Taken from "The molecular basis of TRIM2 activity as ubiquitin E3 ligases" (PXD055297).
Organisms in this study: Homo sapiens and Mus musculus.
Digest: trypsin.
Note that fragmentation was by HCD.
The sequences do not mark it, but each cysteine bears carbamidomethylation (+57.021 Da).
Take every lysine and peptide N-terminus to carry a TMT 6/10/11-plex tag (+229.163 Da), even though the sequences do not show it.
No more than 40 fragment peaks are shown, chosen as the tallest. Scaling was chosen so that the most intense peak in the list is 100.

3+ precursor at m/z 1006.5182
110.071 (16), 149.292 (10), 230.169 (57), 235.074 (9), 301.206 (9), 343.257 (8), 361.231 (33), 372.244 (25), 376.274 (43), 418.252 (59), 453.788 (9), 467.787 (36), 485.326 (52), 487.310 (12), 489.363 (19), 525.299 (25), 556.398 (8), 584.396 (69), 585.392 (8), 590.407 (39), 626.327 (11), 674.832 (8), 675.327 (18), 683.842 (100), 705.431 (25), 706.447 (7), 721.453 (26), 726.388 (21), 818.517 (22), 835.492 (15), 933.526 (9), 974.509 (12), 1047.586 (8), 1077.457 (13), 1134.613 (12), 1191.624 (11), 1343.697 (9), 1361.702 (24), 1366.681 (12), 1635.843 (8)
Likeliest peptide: AAIVHNVDSDDLISM[Oxidation]GSNDIDTLK (firm, 99%)
PTMs: oxidation on M15; Formula: C122[13C]8H215N31[15N]2O46S; Monoisotopic mass: 3016.5429 Da; Explained intensity: 85%; Protein: E3 ubiquitin-protein ligase RNF13 (Rnf13, O54965); Residues: 118-141; Protein's organism: Mus musculus; Observed mass: 3016.533 Da; Residues the ladder does not order: S9-D10, L12-G16, N18-D19
What each peak is: 110.071 (H immonium); 230.169 (intact tag); 235.074 (internal SM[Oxidation]); 301.206 (b1); 361.231 (b5^2); 372.244 (b2); 376.274 (y1); 418.252 (b6^2); 467.787 (b7^2); 485.326 (b3); 489.363 (y2); 525.299 (b8^2); 556.398 (a4); 584.396 (b4); 590.407 (y3); 626.327 (b10^2); 674.832 (b11-18^2); 675.327 (b11-17^2); 683.842 (b11^2); 705.431 (y4); 721.453 (b5); 818.517 (y5); 835.492 (b6); 1047.586 (y7); 1134.613 (y8); 1361.702 (y11-64); 1366.681 (b11)